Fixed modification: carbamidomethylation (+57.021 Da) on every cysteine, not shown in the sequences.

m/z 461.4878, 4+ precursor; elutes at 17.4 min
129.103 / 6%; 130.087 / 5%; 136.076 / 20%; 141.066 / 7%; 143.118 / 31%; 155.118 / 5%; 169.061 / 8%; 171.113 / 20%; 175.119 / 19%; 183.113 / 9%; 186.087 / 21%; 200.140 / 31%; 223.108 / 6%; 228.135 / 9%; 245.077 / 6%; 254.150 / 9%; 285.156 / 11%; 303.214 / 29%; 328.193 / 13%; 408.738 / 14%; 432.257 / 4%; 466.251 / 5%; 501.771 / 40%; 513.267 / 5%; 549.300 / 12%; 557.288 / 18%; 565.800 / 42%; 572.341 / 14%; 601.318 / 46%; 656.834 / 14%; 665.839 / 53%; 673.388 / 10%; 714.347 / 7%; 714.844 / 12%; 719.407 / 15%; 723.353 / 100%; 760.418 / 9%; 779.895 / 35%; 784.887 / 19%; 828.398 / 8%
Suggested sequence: VANLDEAQADREVEKR
Estimated confidence: 99%
Lower-ranked matches: n/a
Calculated mass: 1841.9232 Da
Error: -0.6 ppm
Bond coverage: 12 of 15
Protein's organism: Photorhabdus laumondii
Observed mass: 1841.922 Da
Labelled peaks:
175.119	y1
303.214	y2
432.257	y3
408.738	y6²⁺
466.251	y7²⁺
501.771	y8²⁺
565.800	y9²⁺
601.318	y10²⁺
665.839	y11²⁺
723.353	y12²⁺
779.895	y13²⁺
171.113	b2
285.156	b3
513.267	b5
557.288	y9-NH3²⁺
714.347	y12-H2O²⁺
714.844	y12-NH3²⁺
828.398	y14-NH3²⁺
143.118	a2
186.087	int(AN)
200.140	int(NL-CO)
228.135	int(NL)
245.077	int(DE)

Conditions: Taxon: Photorhabdus laumondii. Digested with trypsin. Acquisition instrument: Q Exactive.